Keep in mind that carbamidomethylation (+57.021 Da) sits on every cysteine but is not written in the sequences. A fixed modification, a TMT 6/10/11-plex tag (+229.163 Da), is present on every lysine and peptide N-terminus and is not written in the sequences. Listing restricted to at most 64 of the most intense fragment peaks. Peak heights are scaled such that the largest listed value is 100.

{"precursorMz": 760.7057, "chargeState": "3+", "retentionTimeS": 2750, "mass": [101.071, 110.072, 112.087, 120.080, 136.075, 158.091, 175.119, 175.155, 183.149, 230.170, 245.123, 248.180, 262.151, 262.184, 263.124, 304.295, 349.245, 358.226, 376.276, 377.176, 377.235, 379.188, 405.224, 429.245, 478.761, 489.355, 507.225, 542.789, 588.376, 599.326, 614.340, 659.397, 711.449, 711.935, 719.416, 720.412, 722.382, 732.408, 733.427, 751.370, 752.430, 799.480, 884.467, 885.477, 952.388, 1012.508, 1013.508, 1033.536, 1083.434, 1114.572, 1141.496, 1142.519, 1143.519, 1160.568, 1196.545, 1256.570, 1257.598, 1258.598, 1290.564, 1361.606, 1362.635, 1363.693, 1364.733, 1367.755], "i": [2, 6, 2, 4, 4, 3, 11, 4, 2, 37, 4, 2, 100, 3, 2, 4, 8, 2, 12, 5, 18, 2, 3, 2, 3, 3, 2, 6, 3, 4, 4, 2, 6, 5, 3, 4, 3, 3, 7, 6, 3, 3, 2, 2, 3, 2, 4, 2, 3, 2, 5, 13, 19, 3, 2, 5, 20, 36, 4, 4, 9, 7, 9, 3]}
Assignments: y1 (175.119) | y3 (405.224) | y8 (952.388) | y9 (1083.434) | y10 (1196.545) | b5 (885.477) | b6^2 (478.761) | b7^2 (542.789) | b8^2 (599.326) | b10^2 (722.382) | y1-17 (158.091) | Imm-Q (101.071) | Imm-R-17 (112.087) | intact tag (230.170)
Plausible peptides:
  RECPLAQLMDSETDMVR (confidence 0.90)
Molecular formula: C90[13C]4H159N26[15N]O32S3; Calculated mass: 2279.0911 Da; Matched intensity: 18%; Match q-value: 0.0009; Stretches of unproven order: R1-L5, S11-D14, M15-V16

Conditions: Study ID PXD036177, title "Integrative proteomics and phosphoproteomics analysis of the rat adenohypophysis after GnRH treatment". The sample originates from Rattus norvegicus. The sample: material: adenohypophysis; multiplexed conditions: negative control and GnRH (gonadorelin) treated. The digestion used trypsin. The fragmentation method was HCD, and the measurements were made on Q Exactive HF.